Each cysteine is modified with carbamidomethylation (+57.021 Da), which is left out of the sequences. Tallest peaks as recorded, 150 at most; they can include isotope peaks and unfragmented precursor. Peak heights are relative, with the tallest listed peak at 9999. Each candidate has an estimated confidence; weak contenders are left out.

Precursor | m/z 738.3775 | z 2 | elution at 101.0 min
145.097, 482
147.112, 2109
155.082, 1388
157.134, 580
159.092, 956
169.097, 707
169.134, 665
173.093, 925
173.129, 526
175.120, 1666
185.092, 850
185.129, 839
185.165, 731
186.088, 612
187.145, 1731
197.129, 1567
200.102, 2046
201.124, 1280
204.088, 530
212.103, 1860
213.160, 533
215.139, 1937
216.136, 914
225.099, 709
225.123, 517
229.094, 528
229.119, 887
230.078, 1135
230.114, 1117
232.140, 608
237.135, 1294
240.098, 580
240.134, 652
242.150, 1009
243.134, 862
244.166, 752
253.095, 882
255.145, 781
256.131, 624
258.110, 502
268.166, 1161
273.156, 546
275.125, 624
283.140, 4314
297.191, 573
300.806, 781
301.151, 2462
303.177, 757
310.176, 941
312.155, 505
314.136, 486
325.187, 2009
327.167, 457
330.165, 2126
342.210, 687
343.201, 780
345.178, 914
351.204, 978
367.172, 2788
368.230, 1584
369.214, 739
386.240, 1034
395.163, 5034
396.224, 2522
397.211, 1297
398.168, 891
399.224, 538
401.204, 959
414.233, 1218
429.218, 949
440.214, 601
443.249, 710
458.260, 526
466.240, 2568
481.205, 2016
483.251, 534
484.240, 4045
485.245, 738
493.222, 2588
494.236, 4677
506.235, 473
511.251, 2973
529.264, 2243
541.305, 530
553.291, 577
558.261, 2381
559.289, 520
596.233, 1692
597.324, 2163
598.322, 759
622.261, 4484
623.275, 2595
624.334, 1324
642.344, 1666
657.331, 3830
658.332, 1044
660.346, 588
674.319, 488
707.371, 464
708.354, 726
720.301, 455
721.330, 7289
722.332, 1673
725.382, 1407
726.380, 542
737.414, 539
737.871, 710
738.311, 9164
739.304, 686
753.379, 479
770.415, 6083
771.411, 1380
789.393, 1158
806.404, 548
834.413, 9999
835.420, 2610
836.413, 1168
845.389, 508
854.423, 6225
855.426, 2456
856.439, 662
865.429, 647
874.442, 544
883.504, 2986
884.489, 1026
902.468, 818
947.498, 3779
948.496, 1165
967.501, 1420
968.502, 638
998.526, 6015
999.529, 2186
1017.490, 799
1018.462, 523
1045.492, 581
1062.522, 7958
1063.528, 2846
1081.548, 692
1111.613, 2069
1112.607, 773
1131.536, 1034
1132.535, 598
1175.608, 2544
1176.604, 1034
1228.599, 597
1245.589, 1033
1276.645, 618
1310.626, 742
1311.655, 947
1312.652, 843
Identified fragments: y1 at 175.120, y2 at 232.140, y4 at 493.222, y5 at 622.261, y6 at 721.330, y7 at 834.413, y8 at 947.498, y9 at 1062.522, y10 at 1175.608, y11 at 1276.645, b3 at 200.102, b4 at 301.151, b5 at 414.233, b6 at 529.264, b7 at 642.344, y4-64 at 429.218, y5-64 at 558.261, y6-64 at 657.331, y7-64 at 770.415, y8-64 at 883.504, y9-64 at 998.526, y9-17 at 1045.492, y10-64 at 1111.613, b4-18 at 283.140, b5-18 at 396.224, b6-18 at 511.251, b7-18 at 624.334, a4 at 273.156, a5 at 386.240, int(GAT-18) at 212.103, int(GAT) at 230.114, int(TLD-18) at 312.155, int(TLD) at 330.165, int(ATLD) at 401.204, int(TLDI) at 443.249, y6-64 isotope at 658.332, y6 isotope at 722.332, y7 isotope at 835.420, y8 isotope at 948.496, y9-64 isotope at 999.529, y9 isotope at 1063.528, y10-64 isotope at 1112.607, y10 isotope at 1176.604
Peptide call: AGATLDILVENM[Oxidation]GR, probability 99%
Modified residues: oxidation on M12; Cleavages seen: 10 of 13; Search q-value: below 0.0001; Protein match: Beta-galactosidase (Glb1, A6I3N5); Protein's organism: Rattus norvegicus; Order taken from the database: A1-A3, N11-M12

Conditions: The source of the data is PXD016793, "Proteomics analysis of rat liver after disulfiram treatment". Organism(s): Rattus norvegicus. Experimental condition: strain: Sprague-Dawley; material: liver; treatment: none (standard diet alone); dose: 0 mg/kg body weight; medium: standard diet; time: 12 weeks. Proteins were cut into peptides with trypsin. Peptides were fragmented with HCD and the spectra were recorded on Q Exactive.